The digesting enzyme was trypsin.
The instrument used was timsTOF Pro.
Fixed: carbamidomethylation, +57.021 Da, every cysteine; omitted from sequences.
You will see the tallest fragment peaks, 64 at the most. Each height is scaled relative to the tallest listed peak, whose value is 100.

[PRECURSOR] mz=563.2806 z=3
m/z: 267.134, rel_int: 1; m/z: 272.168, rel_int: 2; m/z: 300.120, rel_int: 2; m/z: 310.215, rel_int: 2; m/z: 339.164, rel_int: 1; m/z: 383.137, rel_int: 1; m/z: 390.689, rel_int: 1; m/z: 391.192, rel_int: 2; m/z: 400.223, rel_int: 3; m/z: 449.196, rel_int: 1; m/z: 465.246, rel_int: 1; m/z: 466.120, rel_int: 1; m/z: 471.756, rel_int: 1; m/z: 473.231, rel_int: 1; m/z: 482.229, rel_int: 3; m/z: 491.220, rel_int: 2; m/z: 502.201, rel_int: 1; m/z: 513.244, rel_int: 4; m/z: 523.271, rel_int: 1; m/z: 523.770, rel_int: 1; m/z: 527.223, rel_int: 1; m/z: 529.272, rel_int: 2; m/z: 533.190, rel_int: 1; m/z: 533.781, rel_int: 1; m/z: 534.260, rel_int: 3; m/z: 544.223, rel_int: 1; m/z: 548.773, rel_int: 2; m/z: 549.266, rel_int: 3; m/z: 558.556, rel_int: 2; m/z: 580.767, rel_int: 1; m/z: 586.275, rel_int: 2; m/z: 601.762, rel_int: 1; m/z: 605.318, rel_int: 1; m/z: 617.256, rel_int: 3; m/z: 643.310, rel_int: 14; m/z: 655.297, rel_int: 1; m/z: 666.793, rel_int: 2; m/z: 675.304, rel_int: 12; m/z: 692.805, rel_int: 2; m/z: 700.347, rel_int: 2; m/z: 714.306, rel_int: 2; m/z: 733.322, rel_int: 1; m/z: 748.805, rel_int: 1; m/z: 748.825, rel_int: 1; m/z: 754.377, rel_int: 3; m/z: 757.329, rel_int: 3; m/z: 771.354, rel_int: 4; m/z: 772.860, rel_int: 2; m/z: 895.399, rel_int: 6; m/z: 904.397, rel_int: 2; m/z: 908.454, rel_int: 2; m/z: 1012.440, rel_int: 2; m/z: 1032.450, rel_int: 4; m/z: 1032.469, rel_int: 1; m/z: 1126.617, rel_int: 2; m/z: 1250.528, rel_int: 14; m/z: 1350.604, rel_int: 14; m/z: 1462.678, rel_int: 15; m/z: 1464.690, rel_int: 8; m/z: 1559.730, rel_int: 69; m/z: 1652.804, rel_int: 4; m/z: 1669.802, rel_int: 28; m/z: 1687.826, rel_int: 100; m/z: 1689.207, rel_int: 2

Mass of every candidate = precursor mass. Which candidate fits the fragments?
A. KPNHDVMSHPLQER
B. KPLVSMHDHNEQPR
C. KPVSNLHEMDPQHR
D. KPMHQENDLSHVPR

Answer: B
For the b and y ions, the match counts are 3 for A, 13 for B, 2 for C and 3 for D.

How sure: 99%
Annotation:
1687.826 → precursor
1559.730 → y13
1462.678 → y12
1250.528 → y10
643.310 → y5
675.304 → y11 2+
895.399 → y7
771.354 → y13-H2O 2+
400.223 → y3
617.256 → y10-NH3 2+
529.272 → y4
666.793 → y11-NH3 2+
272.168 → y2
908.454 → b8
390.689 → y6 2+
1032.469 → y8
523.770 → b9 2+ isotope
523.271 → b9 2+